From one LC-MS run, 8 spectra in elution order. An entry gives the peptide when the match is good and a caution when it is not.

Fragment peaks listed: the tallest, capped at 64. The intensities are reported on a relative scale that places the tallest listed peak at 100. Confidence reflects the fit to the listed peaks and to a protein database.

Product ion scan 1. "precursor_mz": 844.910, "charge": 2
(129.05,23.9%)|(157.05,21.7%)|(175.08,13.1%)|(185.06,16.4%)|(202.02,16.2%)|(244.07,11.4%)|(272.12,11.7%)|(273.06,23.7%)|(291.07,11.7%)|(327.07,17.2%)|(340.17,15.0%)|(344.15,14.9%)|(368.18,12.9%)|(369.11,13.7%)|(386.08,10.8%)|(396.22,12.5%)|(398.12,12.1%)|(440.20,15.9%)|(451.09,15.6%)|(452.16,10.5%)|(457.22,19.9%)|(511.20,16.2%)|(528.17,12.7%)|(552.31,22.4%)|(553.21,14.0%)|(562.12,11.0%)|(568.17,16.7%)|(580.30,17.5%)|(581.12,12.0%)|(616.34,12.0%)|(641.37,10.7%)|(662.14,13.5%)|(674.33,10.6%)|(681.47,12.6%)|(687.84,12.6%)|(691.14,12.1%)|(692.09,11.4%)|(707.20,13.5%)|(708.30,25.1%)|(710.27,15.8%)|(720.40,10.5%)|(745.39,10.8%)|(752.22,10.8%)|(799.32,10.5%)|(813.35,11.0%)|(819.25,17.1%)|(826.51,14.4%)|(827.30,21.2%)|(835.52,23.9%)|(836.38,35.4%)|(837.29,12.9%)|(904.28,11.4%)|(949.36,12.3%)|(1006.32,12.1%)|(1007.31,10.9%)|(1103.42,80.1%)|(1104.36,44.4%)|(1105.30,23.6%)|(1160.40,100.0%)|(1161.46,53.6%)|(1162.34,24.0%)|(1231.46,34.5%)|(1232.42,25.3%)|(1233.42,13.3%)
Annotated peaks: y11 (1160.40) | y10 (1103.42) | y11 isotope (1161.46) | y10 isotope (1104.36) | y7 (836.38) | y12 (1231.46) | y12 isotope (1232.42) | y6 (708.30) | p-H2O++ (835.52) | y1-H2O (129.05) | y3-H2O (273.06) | y10++ (552.31) | a2 (157.05) | b5 (457.22) | y5 (580.30) | y7-NH3 (819.25) | b7-NH3 (568.17) | b2 (185.06) | b6-NH3 (511.20) | b5-NH3 (440.20) | y4 (451.09) | b4-NH3 (369.11) | y7 isotope (837.29) | b4-H2O (368.18) | b6 (528.17) | y8 (949.36) | y6-NH3 (691.14) | y9 (1006.32) | y12++ (616.34) | y3 (291.07) | b3 (272.12) | a3 (244.07) | y5-H2O (562.12) | b4 (386.08)
Assignment: ALSNAAGPGLQQEC(+57.02)SGK via the M+1 peak (99%)
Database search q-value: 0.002

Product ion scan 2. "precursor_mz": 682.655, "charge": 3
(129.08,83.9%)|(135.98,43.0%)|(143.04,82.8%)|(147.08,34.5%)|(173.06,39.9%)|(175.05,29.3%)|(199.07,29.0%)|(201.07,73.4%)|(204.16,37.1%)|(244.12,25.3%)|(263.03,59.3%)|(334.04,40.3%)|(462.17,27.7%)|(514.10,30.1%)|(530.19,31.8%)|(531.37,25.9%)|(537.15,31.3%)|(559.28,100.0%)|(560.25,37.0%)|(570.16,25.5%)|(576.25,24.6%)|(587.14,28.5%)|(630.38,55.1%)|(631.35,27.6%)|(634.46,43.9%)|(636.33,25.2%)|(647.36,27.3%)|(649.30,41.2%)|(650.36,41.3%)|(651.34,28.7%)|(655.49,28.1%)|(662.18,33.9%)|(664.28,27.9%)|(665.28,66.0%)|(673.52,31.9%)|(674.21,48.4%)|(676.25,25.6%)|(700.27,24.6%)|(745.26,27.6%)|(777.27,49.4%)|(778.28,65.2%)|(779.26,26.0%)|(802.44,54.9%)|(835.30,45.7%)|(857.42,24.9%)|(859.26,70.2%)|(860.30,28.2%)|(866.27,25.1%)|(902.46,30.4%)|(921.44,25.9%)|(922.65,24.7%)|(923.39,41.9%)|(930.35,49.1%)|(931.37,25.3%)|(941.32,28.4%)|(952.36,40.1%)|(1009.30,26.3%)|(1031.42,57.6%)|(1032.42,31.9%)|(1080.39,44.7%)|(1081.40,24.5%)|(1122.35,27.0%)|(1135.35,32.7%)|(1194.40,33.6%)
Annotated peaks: y1-H2O (129.08) | b2 (201.07) | y7 (777.27) | imm(Y) (135.98) | a2 (173.06) | y2 (204.16) | y1 (147.08) | y6 (662.18) | y9++ (514.10) | b16++ (921.44) | y15++ (866.27) | y15-H2O++ (857.42)
Assignment: AEIEKDFANSYDTNKDGK via the M+1 peak (70%); or something unlisted (30%)

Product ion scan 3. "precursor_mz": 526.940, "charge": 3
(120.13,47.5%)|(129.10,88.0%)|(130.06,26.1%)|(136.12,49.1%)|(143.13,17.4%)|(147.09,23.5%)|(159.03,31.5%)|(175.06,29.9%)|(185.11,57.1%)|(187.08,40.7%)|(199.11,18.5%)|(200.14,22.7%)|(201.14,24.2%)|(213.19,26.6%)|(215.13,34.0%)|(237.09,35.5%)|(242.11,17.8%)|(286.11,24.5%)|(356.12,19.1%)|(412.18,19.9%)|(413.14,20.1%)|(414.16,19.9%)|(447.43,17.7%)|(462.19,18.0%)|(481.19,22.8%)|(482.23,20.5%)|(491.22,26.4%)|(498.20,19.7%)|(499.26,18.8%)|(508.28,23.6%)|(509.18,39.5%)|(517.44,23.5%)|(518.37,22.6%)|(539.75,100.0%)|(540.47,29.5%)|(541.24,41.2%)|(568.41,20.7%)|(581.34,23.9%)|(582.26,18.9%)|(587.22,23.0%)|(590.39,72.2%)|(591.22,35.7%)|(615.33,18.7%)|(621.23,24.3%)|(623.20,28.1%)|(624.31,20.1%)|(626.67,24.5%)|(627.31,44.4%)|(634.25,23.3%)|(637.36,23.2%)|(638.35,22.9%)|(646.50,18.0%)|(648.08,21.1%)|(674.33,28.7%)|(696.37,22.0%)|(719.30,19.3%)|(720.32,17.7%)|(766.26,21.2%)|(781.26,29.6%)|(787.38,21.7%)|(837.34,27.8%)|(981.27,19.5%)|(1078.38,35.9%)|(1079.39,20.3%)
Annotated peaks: y8++ (539.75) | y9++ (590.39) | imm(F) (120.13) | b2 (187.08) | y8 (1078.38) | imm(W) (159.03) | y1 (175.06) | y7++ (491.22) | b3 (286.11) | y4 (637.36) | y11++ (696.37) | y5 (766.26) | y8 isotope (1079.39) | y7 (981.27)
Assignment: ADVITPSKEFWER via the M+1 peak (99%)
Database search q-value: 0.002

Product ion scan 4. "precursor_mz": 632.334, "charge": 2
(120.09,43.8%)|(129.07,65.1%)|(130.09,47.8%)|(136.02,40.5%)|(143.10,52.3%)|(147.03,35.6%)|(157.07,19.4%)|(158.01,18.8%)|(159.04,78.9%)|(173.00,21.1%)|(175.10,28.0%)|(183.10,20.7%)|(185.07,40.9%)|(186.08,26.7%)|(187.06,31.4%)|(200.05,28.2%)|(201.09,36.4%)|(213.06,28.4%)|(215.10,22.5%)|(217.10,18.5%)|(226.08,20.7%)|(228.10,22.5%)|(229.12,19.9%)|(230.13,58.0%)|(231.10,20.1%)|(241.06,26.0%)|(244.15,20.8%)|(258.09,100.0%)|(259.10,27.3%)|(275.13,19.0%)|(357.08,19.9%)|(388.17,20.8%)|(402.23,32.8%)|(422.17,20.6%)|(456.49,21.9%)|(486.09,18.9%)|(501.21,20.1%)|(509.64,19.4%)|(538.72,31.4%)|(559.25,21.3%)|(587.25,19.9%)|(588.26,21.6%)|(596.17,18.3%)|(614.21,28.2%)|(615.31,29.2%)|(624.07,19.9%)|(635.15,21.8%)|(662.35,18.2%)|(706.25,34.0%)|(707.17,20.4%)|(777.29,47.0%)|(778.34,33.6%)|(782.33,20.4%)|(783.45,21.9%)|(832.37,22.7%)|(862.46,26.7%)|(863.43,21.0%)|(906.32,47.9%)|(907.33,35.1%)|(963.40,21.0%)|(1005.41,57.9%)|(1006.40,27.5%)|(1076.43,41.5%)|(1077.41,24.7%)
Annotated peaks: b2 (258.09) | y1-H2O (129.07) | a2 (230.13) | y9 (1005.41) | y8 (906.32) | y7 (777.29) | imm(F) (120.09) | y10 (1076.43) | y1 (147.03) | y8 isotope (907.33) | y6 (706.25) | y10++ (538.72) | y9 isotope (1006.40) | y10 isotope (1077.41) | y5 (635.15) | y6 isotope (707.17) | b3 (357.08) | y2 (275.13) | b4 (486.09)
Assignment: WAVEAANFVQK via the M+1 peak (99%)
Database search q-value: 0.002

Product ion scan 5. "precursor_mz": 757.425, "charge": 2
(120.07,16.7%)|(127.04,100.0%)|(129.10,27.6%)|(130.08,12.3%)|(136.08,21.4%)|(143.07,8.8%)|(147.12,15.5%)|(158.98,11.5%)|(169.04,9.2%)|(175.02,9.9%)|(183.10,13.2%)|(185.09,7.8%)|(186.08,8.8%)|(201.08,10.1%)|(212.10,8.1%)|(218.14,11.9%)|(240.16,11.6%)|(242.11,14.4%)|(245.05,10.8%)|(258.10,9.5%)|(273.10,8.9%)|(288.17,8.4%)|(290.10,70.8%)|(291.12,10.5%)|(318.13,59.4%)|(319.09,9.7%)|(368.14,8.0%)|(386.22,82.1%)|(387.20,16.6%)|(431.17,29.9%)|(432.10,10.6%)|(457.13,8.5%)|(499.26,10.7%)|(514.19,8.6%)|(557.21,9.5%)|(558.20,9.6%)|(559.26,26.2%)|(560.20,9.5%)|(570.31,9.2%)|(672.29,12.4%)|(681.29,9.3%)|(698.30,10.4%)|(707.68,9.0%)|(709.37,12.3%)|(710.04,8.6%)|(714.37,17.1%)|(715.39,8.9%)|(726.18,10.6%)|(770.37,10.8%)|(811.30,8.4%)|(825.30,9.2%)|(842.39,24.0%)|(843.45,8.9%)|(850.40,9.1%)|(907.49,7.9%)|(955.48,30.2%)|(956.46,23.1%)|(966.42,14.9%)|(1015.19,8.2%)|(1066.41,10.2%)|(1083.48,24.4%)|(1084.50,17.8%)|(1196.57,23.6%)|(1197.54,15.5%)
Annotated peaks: a1 (127.04) | y4 (386.22) | a2 (290.10) | b2 (318.13) | y9 (955.48) | b3 (431.17) | y1-H2O (129.10) | b4 (559.26) | y10 (1083.48) | y8 (842.39) | y11 (1196.57) | y9 isotope (956.46) | imm(Y) (136.08) | y10 isotope (1084.50) | y7 (714.37) | y4 isotope (387.20) | y1 (147.12) | y11 isotope (1197.54) | b5 (672.29) | y2 (218.14) | y5 (499.26) | b3 isotope (432.10) | y2-NH3 (201.08) | b4 isotope (560.20) | y8 isotope (843.45) | y7 isotope (715.39) | y4-H2O (368.14)
Assignment: (+57.02)-PYLQIQTNIPAAK (70%); or something unlisted (30%)

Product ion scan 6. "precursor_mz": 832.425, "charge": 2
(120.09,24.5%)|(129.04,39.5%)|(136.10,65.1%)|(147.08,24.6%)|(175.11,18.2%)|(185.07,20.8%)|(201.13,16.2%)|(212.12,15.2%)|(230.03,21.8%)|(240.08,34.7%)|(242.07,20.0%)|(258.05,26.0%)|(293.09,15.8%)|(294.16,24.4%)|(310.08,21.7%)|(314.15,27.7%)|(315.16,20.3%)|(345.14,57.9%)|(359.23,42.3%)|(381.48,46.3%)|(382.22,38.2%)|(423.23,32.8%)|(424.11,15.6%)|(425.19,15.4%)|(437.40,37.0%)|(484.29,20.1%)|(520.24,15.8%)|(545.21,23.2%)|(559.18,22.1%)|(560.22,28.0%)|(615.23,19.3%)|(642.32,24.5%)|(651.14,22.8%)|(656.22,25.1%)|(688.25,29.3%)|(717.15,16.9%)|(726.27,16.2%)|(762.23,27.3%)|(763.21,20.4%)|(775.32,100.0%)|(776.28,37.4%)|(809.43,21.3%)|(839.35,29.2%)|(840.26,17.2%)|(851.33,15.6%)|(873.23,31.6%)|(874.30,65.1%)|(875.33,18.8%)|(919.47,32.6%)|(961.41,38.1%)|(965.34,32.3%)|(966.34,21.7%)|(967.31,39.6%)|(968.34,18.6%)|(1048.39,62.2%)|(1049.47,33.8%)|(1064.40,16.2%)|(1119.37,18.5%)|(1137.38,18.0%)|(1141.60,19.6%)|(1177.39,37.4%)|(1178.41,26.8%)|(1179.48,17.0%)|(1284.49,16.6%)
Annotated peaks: imm(Y) (136.10) | y1-H2O (129.04) | b2-H2O (240.08) | y8 (965.34) | b2 (258.05) | y1 (147.08) | y5 (651.14) | a2 (230.03) | y2 (310.08) | y8 isotope (966.34) | y9 (1064.40) | y2-NH3 (293.09) | y4-H2O (520.24) | y7 (851.33)
Assignment: EQLNNVNAELLDYK via the M+1 peak (99%)
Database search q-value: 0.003

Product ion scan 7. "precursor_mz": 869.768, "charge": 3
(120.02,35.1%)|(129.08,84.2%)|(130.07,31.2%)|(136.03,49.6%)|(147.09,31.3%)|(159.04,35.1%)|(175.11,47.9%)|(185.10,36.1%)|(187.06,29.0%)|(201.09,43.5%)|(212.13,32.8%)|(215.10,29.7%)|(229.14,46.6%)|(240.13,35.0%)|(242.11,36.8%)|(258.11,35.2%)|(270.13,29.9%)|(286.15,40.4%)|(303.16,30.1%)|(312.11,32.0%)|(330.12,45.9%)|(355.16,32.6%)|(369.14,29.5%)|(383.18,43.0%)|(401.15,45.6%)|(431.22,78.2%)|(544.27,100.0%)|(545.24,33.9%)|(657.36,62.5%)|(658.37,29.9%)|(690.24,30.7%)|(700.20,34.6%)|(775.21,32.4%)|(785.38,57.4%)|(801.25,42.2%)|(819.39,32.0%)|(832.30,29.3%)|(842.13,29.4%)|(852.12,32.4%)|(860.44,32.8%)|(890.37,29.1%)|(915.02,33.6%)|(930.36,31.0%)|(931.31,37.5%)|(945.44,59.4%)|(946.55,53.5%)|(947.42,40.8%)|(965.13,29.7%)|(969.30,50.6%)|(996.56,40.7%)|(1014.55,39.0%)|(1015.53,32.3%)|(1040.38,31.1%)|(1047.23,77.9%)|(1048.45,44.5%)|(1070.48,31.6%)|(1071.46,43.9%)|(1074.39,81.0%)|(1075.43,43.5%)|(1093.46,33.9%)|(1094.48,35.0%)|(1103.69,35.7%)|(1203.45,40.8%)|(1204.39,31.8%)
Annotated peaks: y4 (544.27) | y8 (1074.39) | y3 (431.22) | y17++ (1047.23) | y5 (657.36) | y7 (945.44) | y6 (785.38) | y1 (175.11) | b2 (229.14) | b3 (330.12) | b4 (401.15) | a2 (201.09) | y8 isotope (1075.43) | b4-H2O (383.18) | y9 (1203.45) | y16++ (996.56) | y18++ (1103.69) | y4 isotope (545.24) | b3-H2O (312.11) | y9 isotope (1204.39) | y2 (303.16) | y5 isotope (658.37)
Assignment: LDTALTVEKGM(+15.99)DLEEC(+57.02)QIIQQR via the M+1 peak (99%)
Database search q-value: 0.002

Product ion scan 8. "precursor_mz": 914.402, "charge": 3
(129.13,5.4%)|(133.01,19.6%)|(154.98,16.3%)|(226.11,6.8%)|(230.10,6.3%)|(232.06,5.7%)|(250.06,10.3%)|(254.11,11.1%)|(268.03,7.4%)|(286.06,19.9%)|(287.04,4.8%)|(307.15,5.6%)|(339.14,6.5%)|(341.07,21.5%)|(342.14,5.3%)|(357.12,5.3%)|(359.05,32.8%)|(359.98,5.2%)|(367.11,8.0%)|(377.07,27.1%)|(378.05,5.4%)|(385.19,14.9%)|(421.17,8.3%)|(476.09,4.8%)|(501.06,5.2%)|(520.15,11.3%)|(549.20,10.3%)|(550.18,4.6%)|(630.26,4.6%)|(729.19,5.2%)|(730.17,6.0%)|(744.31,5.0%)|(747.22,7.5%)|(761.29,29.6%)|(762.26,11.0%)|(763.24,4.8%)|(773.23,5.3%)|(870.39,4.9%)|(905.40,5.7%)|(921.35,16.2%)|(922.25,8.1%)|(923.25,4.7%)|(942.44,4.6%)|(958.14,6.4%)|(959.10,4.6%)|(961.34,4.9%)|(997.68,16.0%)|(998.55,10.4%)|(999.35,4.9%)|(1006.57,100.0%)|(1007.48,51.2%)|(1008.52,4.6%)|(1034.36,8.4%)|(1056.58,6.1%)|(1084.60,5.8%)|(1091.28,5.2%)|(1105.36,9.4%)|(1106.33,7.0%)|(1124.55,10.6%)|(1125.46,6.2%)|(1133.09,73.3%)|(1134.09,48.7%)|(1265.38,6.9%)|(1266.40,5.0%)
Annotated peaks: y17++ (1006.57) | y20++ (1133.09) | b3-H2O (359.05) | y6 (761.29) | b3 (377.07) | y7 (921.35) | y6 isotope (762.26) | y4 (549.20) | y9 (1105.36) | y8 (1034.36) | y3 (421.17) | y7 isotope (922.25) | y9 isotope (1106.33) | y10 (1265.38) | y19++ (1084.60) | y15-H2O++ (905.40) | y2 (307.15) | b3 isotope (378.05) | y1-H2O (129.13) | b3-H2O isotope (359.98) | y6-NH3 (744.31) | y10 isotope (1266.40) | b4 (476.09) | b6 (630.26) | y4 isotope (550.18)
Assignment: ESC(+57.02)VPGVPSGYDNLC(+57.02)ALC(+57.02)PDKNC(+57.02)K via the M+1 peak (98%)
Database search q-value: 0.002

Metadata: The sample is from Exaiptasia diaphana. The sample: material: host tissue fraction (symbionts removed). Digested with trypsin. Instrument: Orbitrap Fusion Lumos, HCD. Fragment tolerance: 0.5 m/z.